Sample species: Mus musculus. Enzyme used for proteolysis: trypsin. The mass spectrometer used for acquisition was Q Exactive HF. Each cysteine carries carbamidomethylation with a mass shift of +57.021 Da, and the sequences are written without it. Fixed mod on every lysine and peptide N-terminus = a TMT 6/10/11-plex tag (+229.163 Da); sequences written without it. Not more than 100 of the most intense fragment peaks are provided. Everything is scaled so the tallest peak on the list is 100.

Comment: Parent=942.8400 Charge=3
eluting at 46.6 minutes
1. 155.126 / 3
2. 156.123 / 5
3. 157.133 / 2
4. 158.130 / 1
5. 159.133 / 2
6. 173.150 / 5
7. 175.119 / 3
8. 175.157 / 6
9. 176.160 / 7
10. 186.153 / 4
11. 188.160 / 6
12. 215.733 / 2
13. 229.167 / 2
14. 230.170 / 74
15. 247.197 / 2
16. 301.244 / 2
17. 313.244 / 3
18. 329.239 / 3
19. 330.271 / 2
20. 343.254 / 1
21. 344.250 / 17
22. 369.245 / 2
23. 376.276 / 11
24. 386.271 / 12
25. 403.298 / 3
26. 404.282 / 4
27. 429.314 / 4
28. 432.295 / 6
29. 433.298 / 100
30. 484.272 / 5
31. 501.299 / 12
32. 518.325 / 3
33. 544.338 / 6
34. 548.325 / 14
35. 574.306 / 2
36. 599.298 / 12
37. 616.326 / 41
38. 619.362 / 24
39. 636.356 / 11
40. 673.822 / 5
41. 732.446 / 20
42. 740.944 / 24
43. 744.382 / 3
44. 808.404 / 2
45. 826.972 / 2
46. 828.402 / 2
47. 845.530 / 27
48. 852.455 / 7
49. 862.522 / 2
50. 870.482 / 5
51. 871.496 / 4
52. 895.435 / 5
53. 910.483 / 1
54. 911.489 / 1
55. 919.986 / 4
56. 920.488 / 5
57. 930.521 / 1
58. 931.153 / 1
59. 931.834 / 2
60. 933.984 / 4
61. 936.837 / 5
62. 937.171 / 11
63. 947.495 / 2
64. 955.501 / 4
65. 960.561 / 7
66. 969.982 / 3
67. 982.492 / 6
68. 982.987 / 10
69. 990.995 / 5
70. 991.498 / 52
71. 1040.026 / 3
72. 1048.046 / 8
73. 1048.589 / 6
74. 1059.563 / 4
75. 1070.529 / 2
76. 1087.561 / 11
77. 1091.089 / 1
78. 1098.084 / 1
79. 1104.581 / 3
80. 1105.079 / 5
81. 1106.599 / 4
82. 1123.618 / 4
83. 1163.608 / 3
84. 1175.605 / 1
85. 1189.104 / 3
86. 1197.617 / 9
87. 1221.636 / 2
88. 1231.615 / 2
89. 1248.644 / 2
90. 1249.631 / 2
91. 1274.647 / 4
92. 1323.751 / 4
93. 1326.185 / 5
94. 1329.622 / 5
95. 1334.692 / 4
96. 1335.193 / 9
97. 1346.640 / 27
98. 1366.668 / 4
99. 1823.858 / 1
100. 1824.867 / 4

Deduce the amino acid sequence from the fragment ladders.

The precursor at m/z 942.8400 with charge 3+ has a neutral mass of 2825.498 Da.

y series, C-terminal end first, starting from the mass of water plus a proton (19.018):
y1 376.276: +357.258 = K(+229.16)
y2 433.298: +57.022 = G
y3 548.325: +115.027 = D
y4 619.362: +71.037 = A
y5 732.446: +113.084 = L/I
y6 845.530: +113.084 = L/I
y7 960.561: +115.031 = D
y8 1123.618: +163.057 = Y
Last y -> MH+ (whole peptide): 1702.89 = a gap, left open

b ladder (N-terminus first), start = proton (1.007):
b1 386.271: +385.264 = R with the terminal +229.16
b2 501.299: +115.028 = D
b3 616.326: +115.027 = D
b4 744.382: +128.056 = Q
b(n) 1087.561: +343.179 = a gap, left open
b(n) 1231.615: +144.054 = a gap consistent with G + S
b(n) 1346.640: +115.025 = D

From b 1346.640, y 1123.618 and the neutral mass: 357.25 = K(+229.16)

That gives RDDQ(343.179 Da)(144.054 Da)DKYDLLADGK; these steps do not settle the rest. Mass does not tell L from I, so L stands for either.

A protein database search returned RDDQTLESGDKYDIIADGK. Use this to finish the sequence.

The gap of 343.179 is TLE, calculated 343.174.
The gap of 144.054 is SG, calculated 144.053.
Calculated mass 2825.502 Da; observed 2825.498 Da.

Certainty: 0.90
Explained peaks: y_1 (376.276); y_2 (433.298); y_3 (548.325); y_4 (619.362); y_5 (732.446); y_6 (845.530); y_7 (960.561); y_8 (1123.618); y_9^2+ (740.944); y_11^2+ (826.972); y_12^2+ (870.482); y_17^2+ (1163.608); b_1 (386.271); b_2 (501.299); b_3 (616.326); b_4 (744.382); b_7 (1087.561); b_9 (1231.615); b_10 (1346.640); b_10^2+ (673.822); b_11^2+ (852.455); b_12^2+ (933.984); b_13^2+ (991.498); b_14^2+ (1048.046); b_15^2+ (1104.581); b_17^2+ (1197.617); y_8-NH3 (1106.599); b_2-NH3 (484.272); b_3-NH3 (599.298); b_5-NH3 (828.402); b_7-NH3 (1070.529); b_10-NH3 (1329.622); b_13-H2O^2+ (982.492); b_13-NH3^2+ (982.987); b_17-NH3^2+ (1189.104); a_7 (1059.563); prec-H2O^3+ (936.837); prec-NH3^3+ (937.171); internal DKY (636.356); tag ion (230.170); b_15^2+ isotope (1105.079)